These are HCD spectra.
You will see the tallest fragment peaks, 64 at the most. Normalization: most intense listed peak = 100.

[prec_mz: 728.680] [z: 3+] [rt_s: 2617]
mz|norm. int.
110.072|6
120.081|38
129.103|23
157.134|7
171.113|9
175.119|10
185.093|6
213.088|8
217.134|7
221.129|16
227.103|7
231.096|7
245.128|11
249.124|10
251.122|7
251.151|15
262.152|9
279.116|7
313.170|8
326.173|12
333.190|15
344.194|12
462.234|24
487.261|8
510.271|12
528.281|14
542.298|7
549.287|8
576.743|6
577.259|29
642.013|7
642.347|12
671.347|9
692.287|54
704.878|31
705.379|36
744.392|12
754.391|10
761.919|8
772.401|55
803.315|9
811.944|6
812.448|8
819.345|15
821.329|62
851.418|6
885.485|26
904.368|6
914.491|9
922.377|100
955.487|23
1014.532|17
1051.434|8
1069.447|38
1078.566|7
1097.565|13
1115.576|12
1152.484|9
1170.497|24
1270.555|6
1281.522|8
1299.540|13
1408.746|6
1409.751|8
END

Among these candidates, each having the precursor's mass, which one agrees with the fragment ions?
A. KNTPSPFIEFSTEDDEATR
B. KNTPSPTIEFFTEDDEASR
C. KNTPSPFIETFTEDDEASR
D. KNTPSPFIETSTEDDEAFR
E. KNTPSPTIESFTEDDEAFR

KNTPSPFIETFTEDDEASR, listed as C.

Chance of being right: 0.99
Peak annotations:
F immonium 120.081
y1 175.119
int(PS) 185.093
int(ET-H2O) 213.088
b4++ 221.129
int(ET) 231.096
y2-NH3 245.128
int(TF) 249.124
y2 262.152
b6++ 313.170
y3 333.190
b3 344.194
y4 462.234
int(PFIE) 487.261
b5-H2O 510.271
b5 528.281
int(PSPFI) 542.298
b10-H2O++ 549.287
y10-H2O++ 576.743
y5 577.259
int(PSPFIE) 671.347
y6 692.287
b7-H2O 754.391
b7 772.401
y7-H2O 803.315
y7 821.329
b8 885.485
y8-H2O 904.368
y8 922.377
b9 1014.532
y9-H2O 1051.434
y9 1069.447
b10-H2O 1097.565
b10 1115.576
y10-H2O 1152.484
y10 1170.497
y11-H2O 1281.522
y11 1299.540